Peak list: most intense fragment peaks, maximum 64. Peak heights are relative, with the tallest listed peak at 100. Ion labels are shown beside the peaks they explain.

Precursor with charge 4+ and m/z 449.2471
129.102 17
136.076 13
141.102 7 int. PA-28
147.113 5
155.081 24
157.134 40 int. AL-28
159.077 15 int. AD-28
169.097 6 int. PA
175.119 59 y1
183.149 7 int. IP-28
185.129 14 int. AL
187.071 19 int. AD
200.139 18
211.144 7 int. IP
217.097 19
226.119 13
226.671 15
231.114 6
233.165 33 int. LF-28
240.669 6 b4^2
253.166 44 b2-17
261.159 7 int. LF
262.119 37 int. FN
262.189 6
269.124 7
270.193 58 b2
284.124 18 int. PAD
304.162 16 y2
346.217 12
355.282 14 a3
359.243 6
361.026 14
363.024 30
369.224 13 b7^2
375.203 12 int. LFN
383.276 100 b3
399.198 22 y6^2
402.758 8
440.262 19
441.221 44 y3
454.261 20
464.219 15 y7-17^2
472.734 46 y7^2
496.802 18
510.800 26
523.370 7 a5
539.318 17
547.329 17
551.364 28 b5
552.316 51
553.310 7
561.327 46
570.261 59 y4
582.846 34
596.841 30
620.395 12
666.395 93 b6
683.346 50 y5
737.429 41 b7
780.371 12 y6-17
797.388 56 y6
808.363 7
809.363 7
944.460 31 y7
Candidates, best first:
  LRIPADALFNIEHER 0.99
PTMs: none
Chemical formula: C80H128N24O23
Mass error: +0.5 ppm
From protein: Amphi-Trp domain-containing protein (MXAN_2736, Q1D8S0)
Protein's organism: Myxococcus xanthus
Neutral mass: 1792.959 Da
Order not fixed by the main ion series: L1-R2

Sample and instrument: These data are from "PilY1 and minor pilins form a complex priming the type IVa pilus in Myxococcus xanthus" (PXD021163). Sample origin: Myxococcus xanthus DK 1622. Conditions of this sample: strain: DK1622 derivative. Digestion was done with trypsin. Spectrometer: Q Exactive.